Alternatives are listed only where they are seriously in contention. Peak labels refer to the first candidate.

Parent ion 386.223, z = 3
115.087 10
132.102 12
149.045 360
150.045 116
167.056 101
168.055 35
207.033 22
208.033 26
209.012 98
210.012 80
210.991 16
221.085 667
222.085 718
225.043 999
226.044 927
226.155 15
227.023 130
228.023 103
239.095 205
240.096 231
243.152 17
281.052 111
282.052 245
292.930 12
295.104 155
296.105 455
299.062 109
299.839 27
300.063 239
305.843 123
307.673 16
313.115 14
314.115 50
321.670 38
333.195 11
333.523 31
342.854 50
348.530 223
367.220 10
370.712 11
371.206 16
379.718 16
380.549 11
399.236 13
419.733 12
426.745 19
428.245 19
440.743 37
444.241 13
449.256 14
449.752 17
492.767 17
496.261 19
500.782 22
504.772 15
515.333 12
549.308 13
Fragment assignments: y1 at 132.102, y4 at 515.333, y8++ at 500.782, b5++ at 321.670, b6++ at 371.206, b7++ at 449.256, y3-NH3 at 399.236, b3-NH3 at 367.220, b4-NH3 at 496.261, b7-NH3++ at 440.743, b8-NH3++ at 504.772, precursor-NH3+++ at 380.549
Top candidate: RAREEVRQL [good, 90%]
Modifications: none; Calculated monoisotopic mass: 1155.6473 Da; Bonds covered: 5 of 8; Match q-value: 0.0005; Protein match: Coiled-coil domain-containing protein 102A (CCDC102A, Q96A19); Residues: 117-125; Organism: Homo sapiens; Neutral mass: 1155.647 Da; Stretches of unproven order: A2-E5

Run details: The sample comes from Homo sapiens. The sample: clinical group: metastatic ovarian cancer; extract: HLA class I immunopeptidome. Digestion enzyme: none used. Instrument and fragmentation method: Orbitrap Eclipse, HCD.